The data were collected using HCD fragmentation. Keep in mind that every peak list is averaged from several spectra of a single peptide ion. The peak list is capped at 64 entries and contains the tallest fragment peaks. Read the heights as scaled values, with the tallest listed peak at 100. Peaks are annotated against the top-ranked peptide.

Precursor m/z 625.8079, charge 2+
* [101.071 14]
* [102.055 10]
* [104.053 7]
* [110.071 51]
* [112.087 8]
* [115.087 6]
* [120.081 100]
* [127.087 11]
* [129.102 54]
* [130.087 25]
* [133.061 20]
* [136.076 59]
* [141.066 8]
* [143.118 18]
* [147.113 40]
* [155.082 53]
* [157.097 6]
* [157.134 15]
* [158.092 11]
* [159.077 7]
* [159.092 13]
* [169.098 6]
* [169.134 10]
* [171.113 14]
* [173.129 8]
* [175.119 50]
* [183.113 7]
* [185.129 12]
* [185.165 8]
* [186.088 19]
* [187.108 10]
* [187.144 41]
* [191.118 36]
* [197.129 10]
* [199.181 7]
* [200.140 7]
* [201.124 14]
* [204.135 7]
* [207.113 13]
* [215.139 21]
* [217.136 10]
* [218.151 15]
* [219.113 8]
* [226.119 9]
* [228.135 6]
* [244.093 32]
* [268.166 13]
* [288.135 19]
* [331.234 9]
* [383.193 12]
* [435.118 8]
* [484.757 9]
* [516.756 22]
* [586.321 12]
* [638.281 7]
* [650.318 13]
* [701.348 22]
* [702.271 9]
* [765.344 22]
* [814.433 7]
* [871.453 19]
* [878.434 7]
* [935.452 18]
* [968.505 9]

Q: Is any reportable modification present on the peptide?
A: Yes, specifically deamidation on N6 and oxidation on M8.

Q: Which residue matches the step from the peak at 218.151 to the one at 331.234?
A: The two peaks differ by 113.083; this matches leucine or isoleucine (L/I), residue mass 113.084.

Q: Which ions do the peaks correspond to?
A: y1 147.11; y2 218.15; y3 331.23; y6 650.32; y7 765.34; y8 878.43; y9 935.45; y10++ 516.76; b2 219.11; y1-H2O 129.10; y1-NH3 130.09; y2-H2O 200.14; y2-NH3 201.12; y6-CH4SO 586.32; y7-CH4SO 701.35; y8-CH4SO 814.43; y9-CH4SO 871.45; y10-CH4SO 968.51; y10-CH4SO++ 484.76; a2 191.12; int. PGL 268.17; int. PGLN[Deamidated] 383.19; int. N[Deamidated]GM[Oxidation]D 435.12; imm. M 104.05; imm. F 120.08

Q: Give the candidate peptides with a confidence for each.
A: AFPGLN[Deamidated]GM[Oxidation]DLAK
Estimated probability: 0.99

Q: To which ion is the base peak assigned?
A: The m/z 120.081 peak is imm. F, meaning the immonium ion of phenylalanine.

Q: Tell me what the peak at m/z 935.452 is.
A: The ion observed at m/z 935.452 is y9. It represents the last 9 residues (GLNGMDLAK), charge 1+.

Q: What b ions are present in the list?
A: b2.